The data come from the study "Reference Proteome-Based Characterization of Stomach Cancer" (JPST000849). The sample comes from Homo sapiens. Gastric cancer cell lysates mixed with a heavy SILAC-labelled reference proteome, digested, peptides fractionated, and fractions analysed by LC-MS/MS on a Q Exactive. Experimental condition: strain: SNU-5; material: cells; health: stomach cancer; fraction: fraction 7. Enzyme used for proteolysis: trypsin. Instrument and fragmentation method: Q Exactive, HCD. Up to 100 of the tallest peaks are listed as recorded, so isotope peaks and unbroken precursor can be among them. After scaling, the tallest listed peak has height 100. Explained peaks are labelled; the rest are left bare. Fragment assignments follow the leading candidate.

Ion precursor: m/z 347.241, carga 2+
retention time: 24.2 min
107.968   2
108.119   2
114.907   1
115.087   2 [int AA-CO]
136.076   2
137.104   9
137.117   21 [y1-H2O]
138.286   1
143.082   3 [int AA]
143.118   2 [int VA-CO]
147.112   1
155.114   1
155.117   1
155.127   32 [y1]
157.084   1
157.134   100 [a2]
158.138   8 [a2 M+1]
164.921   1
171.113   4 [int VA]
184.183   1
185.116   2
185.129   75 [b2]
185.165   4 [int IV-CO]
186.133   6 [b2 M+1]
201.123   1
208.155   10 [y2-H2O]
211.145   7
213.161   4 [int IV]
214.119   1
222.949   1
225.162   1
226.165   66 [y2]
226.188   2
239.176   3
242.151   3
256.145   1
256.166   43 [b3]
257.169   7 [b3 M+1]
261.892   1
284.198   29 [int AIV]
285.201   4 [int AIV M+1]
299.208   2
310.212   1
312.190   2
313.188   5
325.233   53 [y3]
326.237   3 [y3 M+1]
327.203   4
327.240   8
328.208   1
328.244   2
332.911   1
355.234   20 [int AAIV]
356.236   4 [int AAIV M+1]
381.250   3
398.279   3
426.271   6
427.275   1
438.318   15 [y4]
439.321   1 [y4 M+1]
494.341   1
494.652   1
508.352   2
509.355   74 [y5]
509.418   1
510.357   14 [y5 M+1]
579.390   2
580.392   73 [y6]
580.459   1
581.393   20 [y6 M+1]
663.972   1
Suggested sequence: LAAIVAK(+8.01)
Confidence: high
Alternatives: nothing close
PTMs: a heavy SILAC label on K7
Formula: C26[13C]6H60N6[15N]2O8
Calculated mass: 692.4676 Da
Share of listed intensity explained: 88%
Bonds covered: 6 of 6
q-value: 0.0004
Protein match: Large ribosomal subunit protein uL13 (RPL13A, P40429)
Taxon: Homo sapiens
Neutral mass: 692.467 Da